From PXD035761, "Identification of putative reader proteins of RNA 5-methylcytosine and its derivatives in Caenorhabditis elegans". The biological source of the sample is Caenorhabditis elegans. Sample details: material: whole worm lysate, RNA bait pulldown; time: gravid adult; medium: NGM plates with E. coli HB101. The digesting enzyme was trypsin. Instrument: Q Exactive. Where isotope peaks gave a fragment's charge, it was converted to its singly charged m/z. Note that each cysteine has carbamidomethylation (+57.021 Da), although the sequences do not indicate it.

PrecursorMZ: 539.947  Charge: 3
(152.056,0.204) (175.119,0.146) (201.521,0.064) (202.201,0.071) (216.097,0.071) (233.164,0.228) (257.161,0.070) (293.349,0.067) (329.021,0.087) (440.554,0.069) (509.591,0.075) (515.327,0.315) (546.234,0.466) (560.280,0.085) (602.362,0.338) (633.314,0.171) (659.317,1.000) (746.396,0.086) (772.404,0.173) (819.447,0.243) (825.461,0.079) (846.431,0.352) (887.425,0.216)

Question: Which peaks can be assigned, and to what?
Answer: 175.119: y1 | 515.327: y5 | 602.362: y6 | 846.431: y8 | 546.234: b4 | 659.317: b5 | 772.404: b6 | 887.425: b7 | 257.161: y2-NH3 | 216.097: int SGA

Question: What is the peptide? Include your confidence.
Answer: REMELIDESGALVR (secure, 99%)